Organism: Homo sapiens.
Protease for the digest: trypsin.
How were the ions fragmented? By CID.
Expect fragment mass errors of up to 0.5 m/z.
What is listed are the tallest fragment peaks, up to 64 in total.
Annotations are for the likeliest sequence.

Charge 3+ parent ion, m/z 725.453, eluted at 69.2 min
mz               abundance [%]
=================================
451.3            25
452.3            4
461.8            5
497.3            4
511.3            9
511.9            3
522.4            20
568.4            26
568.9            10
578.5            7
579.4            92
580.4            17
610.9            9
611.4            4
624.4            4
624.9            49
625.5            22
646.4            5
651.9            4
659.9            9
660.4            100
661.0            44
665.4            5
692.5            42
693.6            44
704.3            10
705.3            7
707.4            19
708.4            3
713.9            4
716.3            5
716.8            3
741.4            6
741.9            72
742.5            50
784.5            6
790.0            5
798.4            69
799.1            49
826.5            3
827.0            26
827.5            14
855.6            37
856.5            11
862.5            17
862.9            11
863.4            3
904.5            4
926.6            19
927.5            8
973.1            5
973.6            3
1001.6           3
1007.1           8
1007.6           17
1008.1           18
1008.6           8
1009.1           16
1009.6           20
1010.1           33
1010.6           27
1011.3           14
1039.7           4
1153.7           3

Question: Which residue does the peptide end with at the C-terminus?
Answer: Lysine, symbol K.

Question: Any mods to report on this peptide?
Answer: Affirmative: a TMTpro tag on the N-terminus, a TMTpro tag on K1 and a TMTpro tag on K12.

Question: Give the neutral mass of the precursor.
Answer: Neutral mass: 2173.337 Da; formula: (m/z − 1.00728) × 3.

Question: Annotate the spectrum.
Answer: y1 +K[TMTpro] = 451.3 | y2 +A = 522.4 | y3 +G = 579.4 | y4 +L = 692.5 | y5 +Y = 855.6 | y6 +A = 926.6 | y7 +L = 1039.7 | y8 +N = 1153.7 | b3^2+ +[TMTpro]-K[TMTpro]AN = 461.8 | b6^2+ +VNL = 624.9 | b7^2+ +A = 660.4 | b8^2+ +Y = 741.9 | b9^2+ +L = 798.4 | b10^2+ +G = 827.0 | b11^2+ +A = 862.5 | b3-18 = 904.5 | y1 isotope = 452.3 | y3 isotope = 580.4 | y5 isotope = 856.5 | y6 isotope = 927.5

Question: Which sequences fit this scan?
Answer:
1) [TMTpro]-K[TMTpro]ANVNLAYLGAK[TMTpro], 0.99

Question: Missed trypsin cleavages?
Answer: 1, on the C-terminal side of K1.

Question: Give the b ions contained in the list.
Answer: b3, b6, b7, b8, b9, b10 and b11.

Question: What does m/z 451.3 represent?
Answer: The ion at m/z 451.3 is y1, corresponding to the last residue (K), charge 1+.

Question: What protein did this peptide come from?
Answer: RNA-binding protein 24 (RBM24, Q9BX46), residues 80 to 91 (shared; other genes: 1).